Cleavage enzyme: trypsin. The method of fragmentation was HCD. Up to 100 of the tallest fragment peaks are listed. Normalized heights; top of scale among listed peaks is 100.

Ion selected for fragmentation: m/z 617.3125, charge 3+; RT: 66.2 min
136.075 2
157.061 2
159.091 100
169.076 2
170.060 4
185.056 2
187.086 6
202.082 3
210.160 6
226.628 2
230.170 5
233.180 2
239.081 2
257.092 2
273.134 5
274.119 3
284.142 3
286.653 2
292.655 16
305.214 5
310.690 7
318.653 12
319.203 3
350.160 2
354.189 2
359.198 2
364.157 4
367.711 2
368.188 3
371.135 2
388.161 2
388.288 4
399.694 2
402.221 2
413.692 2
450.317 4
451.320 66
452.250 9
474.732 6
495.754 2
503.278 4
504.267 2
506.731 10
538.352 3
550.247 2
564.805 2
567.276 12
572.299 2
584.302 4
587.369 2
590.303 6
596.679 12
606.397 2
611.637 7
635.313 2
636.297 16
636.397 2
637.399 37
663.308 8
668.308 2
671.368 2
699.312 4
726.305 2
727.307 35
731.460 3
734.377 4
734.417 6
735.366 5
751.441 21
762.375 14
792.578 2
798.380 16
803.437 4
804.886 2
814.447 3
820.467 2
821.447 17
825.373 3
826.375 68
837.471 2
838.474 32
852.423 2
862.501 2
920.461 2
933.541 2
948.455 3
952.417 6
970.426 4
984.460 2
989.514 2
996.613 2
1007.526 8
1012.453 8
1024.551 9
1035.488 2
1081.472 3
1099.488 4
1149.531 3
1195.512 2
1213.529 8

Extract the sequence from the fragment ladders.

The 3+ precursor ion, m/z 617.3125, has neutral mass 1848.916 Da.

The y series is read from the C-terminus and starts from water plus a proton (19.018):
y1 451.320: +432.302 = K(+304.21)
y2 637.399: +186.079 = W
y3 751.441: +114.042 = N
y4 838.474: +87.033 = S
y5 1024.551: +186.077 = W
Gap between the last y ion and the whole peptide (MH+): 825.37 = an unresolved gap

b series | from N-terminus | start H+ (1.007):
b1 452.250: +451.243 = M(+15.99) with the terminal +304.21
b2 567.276: +115.026 = D
b3 727.307: +160.031 = C(+57.02)
b4 826.375: +99.068 = V
b5 1012.453: +186.078 = W
b6 1099.488: +87.035 = S
b7 1213.529: +114.041 = N
End of the b ladder to MH+ - H2O: 618.38 = a mass that would fit K(+304.21) + W

The matched peptide reads [TMTpro]-M[Oxidation]DC[Carbamidomethyl]VWSNWK[TMTpro] and has a calculated mass of 1848.915 Da.

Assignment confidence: 0.99
Marked peaks: 159.091 = imm(W), 826.375 = b4, 451.320 = y1, 637.399 = y2, 727.307 = b3, 838.474 = y4, 751.441 = y3, 821.447 = y4-NH3, 798.380 = a4, 762.375 = b4-CH4SO, 567.276 = b2, 1024.551 = y5, 452.250 = b1, 663.308 = b3-CH4SO, 1213.529 = b7, 1007.526 = y5-NH3, 1012.453 = b5, 310.690 = y2-NH3 2+, 611.637 = parent-NH3 3+, 734.417 = y3-NH3, 305.214 = tag ion, 699.312 = a3, 503.278 = b2-CH4SO, 1099.488 = b6, 1149.531 = b7-CH4SO, 274.119 = WS internal, 948.455 = b5-CH4SO, 1081.472 = b6-H2O, 202.082 = SN internal, 319.203 = y2 2+, 820.467 = y4-H2O, 388.161 = WSN internal, 1195.512 = b7-H2O, 984.460 = a5, 504.267 = y5-NH3 2+, 1035.488 = b6-CH4SO, 367.711 = y3-NH3 2+